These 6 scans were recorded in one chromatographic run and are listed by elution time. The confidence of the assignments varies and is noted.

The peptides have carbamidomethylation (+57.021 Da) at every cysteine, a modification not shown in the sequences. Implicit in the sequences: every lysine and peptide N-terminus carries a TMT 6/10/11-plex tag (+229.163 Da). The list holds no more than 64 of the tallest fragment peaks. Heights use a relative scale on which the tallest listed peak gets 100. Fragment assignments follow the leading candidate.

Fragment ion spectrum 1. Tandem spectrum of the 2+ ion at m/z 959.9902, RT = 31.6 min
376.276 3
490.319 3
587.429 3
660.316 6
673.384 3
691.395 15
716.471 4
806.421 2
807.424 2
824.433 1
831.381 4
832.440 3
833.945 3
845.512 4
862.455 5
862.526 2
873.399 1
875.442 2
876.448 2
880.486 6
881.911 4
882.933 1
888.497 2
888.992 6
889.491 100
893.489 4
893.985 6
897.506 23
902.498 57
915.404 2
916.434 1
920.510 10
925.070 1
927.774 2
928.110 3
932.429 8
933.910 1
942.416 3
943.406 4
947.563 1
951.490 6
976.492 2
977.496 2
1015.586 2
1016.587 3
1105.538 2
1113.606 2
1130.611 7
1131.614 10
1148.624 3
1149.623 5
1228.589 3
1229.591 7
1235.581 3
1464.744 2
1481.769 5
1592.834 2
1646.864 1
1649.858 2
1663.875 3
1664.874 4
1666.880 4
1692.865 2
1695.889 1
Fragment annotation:
376.276 → y1
490.319 → y2
587.429 → b1
673.384 → y4-H2O
691.395 → y4
716.471 → b2
806.421 → y5
807.424 → y5 M+1
845.512 → b3
875.442 → y6-H3PO4
876.448 → y6-H3PO4 M+1
976.492 → y7-H3PO4
977.496 → y7-H3PO4 M+1
1015.586 → b5-H3PO4
1105.538 → y8-H3PO4
1130.611 → b6-H3PO4
1228.589 → b6
Top candidate: KEETS(ph)DSNNK
Confidence: high, 85%
Also possible: KEET(ph)SDSNNK [very low, 15%]
Calculated mass: 1917.9653 Da
Share of listed intensity explained: 15%
Cleavages seen: 7 of 9
Source protein: Zinc finger protein, putative (PF3D7_0308100, O77322)
Residues the ladder does not order: T4-S5, S7-N8

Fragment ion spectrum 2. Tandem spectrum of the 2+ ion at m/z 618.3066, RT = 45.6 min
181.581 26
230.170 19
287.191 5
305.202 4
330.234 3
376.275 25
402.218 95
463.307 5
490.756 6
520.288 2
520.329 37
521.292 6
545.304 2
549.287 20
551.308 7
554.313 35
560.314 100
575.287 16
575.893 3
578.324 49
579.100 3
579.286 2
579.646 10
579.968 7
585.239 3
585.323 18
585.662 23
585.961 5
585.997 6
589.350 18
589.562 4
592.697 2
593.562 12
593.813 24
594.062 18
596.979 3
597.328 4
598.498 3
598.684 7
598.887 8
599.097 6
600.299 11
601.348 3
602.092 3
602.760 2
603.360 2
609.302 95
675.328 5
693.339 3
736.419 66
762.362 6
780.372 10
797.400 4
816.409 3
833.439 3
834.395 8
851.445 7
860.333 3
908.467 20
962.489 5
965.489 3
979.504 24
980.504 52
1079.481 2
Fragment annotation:
230.170 → whole tag
287.191 → b1
376.275 → y1
402.218 → b2
463.307 → y2
520.329 → y3
521.292 → a3
549.287 → b3
589.350 → y4-H3PO4
609.302 → precursor-H2O(2+)
675.328 → b5-H3PO4
736.419 → y5-H3PO4
762.362 → b6-H3PO4
834.395 → y5
851.445 → y6-H3PO4
860.333 → b6
Top candidate: GDFS(ph)GSK
Confidence: very high, 98%
Also possible: none
Calculated mass: 1234.6001 Da
Share of listed intensity explained: 42%
Cleavages seen: 6 of 6
Source protein: Pre-mRNA-splicing factor CWC24, putative (PF3D7_1443800, Q8IL33)
Residues the ladder does not order: none

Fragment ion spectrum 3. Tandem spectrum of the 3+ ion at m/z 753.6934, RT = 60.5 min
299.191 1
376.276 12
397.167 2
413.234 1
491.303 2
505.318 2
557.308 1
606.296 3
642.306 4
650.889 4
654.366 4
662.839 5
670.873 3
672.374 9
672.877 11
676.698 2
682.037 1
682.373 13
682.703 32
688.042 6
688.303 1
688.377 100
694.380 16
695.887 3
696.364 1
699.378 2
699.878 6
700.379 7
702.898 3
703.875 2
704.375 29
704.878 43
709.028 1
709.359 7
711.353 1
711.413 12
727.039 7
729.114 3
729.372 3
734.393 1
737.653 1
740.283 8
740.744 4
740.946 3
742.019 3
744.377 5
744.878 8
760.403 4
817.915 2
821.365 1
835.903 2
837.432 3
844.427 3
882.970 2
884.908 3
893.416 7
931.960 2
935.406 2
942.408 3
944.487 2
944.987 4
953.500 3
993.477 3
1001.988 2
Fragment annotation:
376.276 → y1
397.167 → b1
413.234 → b2-H3PO4
491.303 → y2
557.308 → b6-H3PO4(2+)
606.296 → b6(2+)
642.306 → b4-H3PO4
654.366 → y3
662.839 → b7(2+)
670.873 → b8-H3PO4(2+)
694.380 → y7-H2O(2+)
711.353 → b8-NH3(2+)
711.413 → y8-H3PO4(2+)
740.283 → b4
760.403 → y8(2+)
817.915 → y9(2+)
821.365 → y4
835.903 → b10-H3PO4(2+)
837.432 → y5-H3PO4
882.970 → y11-H3PO4(2+)
893.416 → b11-H3PO4(2+)
931.960 → y11(2+)
935.406 → y5
942.408 → b11(2+)
Top candidate: S(ph)NNDNKLNS(ph)YDK
Confidence: very high, 99%
Also possible: none
Calculated mass: 2258.0590 Da
Share of listed intensity explained: 23%
Cleavages seen: 9 of 11
Source protein: Guanylate cyclase alpha (GCalpha, Q8IHY1)
Residues the ladder does not order: N5-K6

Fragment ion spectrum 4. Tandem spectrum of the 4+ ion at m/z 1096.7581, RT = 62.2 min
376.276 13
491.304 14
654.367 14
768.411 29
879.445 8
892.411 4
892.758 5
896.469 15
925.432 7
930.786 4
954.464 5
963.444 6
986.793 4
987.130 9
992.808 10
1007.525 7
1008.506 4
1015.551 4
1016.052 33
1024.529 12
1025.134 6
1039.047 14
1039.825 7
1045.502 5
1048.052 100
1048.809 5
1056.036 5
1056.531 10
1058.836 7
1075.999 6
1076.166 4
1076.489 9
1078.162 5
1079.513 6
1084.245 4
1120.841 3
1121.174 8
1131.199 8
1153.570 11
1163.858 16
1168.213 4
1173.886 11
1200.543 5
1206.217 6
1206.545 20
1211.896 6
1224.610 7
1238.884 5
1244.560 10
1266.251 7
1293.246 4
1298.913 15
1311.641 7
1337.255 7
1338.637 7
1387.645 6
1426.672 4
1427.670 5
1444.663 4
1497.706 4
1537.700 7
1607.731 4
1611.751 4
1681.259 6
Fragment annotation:
376.276 → y1
491.304 → y2
654.367 → y3
768.411 → y4
879.445 → y5-NH3
896.469 → y5
986.793 → b22(3+)
987.130 → b22(3+) M+1
1024.529 → y6
1025.134 → b23(3+)
1120.841 → b26(3+)
1121.174 → b26(3+) M+1
1153.570 → y7
1206.217 → b28(3+)
1206.545 → b28(3+) M+1
1224.610 → y8
1311.641 → y9
1426.672 → y10
1427.670 → y10 M+1
1497.706 → y11
1607.731 → b25-NH3(2+)
1611.751 → y12
Top candidate: SSSNSHVES(ph)NTFQNKEETEVNADSAEQQNYDK
Confidence: very low, 20%
Also possible: SSSNS(ph)HVESNTFQNKEETEVNADSAEQQNYDK [very low, 20%]; SSSNSHVESNTFQNKEET(ph)EVNADSAEQQNYDK [very low, 15%]; S(ph)SSNSHVESNTFQNKEETEVNADSAEQQNYDK [very low, 10%]

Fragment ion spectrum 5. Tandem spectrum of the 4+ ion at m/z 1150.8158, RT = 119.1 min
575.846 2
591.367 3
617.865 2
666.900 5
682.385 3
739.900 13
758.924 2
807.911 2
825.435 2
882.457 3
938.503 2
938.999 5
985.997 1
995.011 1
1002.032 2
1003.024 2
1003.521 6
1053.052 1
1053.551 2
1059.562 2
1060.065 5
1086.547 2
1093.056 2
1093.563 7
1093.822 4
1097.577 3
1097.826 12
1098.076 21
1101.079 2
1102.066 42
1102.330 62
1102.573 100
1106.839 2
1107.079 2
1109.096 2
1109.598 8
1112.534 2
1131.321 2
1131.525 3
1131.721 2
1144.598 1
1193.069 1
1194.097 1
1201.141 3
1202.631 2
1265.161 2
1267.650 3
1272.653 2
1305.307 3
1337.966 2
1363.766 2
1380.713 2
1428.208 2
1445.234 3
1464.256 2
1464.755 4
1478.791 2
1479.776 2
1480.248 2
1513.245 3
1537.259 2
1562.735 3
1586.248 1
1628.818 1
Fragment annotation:
575.846 → y6(2+)
591.367 → y3
617.865 → b7(2+)
666.900 → y8-H3PO4(2+)
682.385 → b8(2+)
807.911 → y10-H3PO4(2+)
938.503 → b13(2+)
985.997 → y13-H3PO4(2+)
1003.024 → b14(2+)
1059.562 → b15(2+)
1060.065 → b15(2+) M+1
1109.096 → b16(2+)
1363.766 → b8
1513.245 → y23-H3PO4(2+)
Top candidate: KEQGGLYENGNNIEIVGEENIES(ph)DIS(ph)SKDTNK
Confidence: moderate, 70%
Also possible: KEQGGLYENGNNIEIVGEENIES(ph)DISS(ph)KDTNK [very low, 15%]
Source protein: CCAAT-box DNA binding protein subunit B (PF3D7_0618000, C6KT20)

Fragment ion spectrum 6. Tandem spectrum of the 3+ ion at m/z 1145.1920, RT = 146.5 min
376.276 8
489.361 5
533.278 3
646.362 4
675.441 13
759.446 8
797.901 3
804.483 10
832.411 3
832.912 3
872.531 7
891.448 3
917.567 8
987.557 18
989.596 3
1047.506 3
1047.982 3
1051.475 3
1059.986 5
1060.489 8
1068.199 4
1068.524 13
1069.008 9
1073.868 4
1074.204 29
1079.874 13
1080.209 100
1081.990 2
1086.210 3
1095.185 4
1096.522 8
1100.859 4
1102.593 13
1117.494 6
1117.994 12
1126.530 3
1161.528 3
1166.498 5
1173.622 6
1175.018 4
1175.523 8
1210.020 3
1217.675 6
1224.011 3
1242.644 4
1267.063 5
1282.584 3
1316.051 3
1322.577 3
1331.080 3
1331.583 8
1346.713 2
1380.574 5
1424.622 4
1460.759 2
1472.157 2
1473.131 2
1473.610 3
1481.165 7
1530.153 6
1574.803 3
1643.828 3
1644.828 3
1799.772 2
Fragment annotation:
376.276 → y1
489.361 → y2
533.278 → b3
646.362 → b4
675.441 → y3
759.446 → b5
797.901 → b13-H3PO4(2+)
804.483 → y4
872.531 → b6
917.567 → y5
987.557 → b7
1081.990 → y16-H3PO4(2+)
1102.593 → b8
1166.498 → y17(2+)
1173.622 → b9
1175.018 → y18-H3PO4(2+)
1175.523 → y18-H3PO4(2+) M+1
1210.020 → b20-H3PO4(2+)
1217.675 → y8
1224.011 → y18(2+)
1242.644 → b10-H3PO4
1331.080 → b22-H3PO4(2+)
1331.583 → b22-H3PO4(2+) M+1
1346.713 → y9
1460.759 → y10
1574.803 → y11
1643.828 → y12-H3PO4
1644.828 → y12-H3PO4 M+1
Top candidate: SSELLLDDAS(ph)NTHS(ph)NNEDNALEWLK
Confidence: moderate, 70%
Also possible: SSELLLDDASNT(ph)HS(ph)NNEDNALEWLK [very low, 20%]
Source protein: Multiple RNA-binding domain-containing protein 1, putative (PF3D7_1217200, A0A144A1F1)

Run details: organism=Plasmodium falciparum 3D7. Recorded for this sample: strain: 3D7 DiCre PP7-HA:loxP; material: schizonts (saponin-lysed parasite pellet); medium: RPMI 1640 with Albumax II in human erythrocytes; extract: SMOAC phosphopeptide enrichment, basic reversed-phase fractionation; tmt channels: vehicle (DMSO) vs rapamycin-induced PP7 disruption, 5 each; fraction: fraction 4. Protease: trypsin. Fragmentation by CID; spectra measured on Orbitrap Eclipse.